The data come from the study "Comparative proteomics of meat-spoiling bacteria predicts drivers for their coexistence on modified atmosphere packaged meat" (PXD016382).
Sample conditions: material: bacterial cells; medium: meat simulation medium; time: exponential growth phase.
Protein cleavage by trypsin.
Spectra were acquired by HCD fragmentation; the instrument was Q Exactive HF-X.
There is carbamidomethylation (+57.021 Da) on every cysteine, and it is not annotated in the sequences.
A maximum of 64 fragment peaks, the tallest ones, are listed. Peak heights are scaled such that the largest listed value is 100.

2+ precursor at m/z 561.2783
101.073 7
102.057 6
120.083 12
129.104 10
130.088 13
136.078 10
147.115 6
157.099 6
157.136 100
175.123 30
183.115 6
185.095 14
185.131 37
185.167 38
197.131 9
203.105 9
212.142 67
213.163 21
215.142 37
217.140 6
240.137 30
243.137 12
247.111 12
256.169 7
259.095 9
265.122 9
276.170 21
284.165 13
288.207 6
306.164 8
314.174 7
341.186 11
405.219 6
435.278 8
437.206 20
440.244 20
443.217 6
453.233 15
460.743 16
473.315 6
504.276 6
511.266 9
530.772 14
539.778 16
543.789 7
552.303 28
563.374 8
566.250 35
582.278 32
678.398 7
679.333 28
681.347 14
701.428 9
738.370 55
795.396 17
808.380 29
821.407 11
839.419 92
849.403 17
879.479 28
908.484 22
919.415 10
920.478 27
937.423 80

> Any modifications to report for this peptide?
Negative.

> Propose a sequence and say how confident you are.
{"AIEEIEMMR": "secure"}

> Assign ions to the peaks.
| m/z | ion |
|---|---|
| 102.057 | imm E |
| 157.136 | a(2) |
| 175.123 | y(1) |
| 185.131 | b(2) |
| 306.164 | y(2) |
| 314.174 | b(3) |
| 437.206 | y(3) |
| 443.217 | b(4) |
| 566.250 | y(4) |
| 679.333 | y(5) |
| 808.380 | y(6) |
| 919.415 | y(7)-H2O |
| 937.423 | y(7) |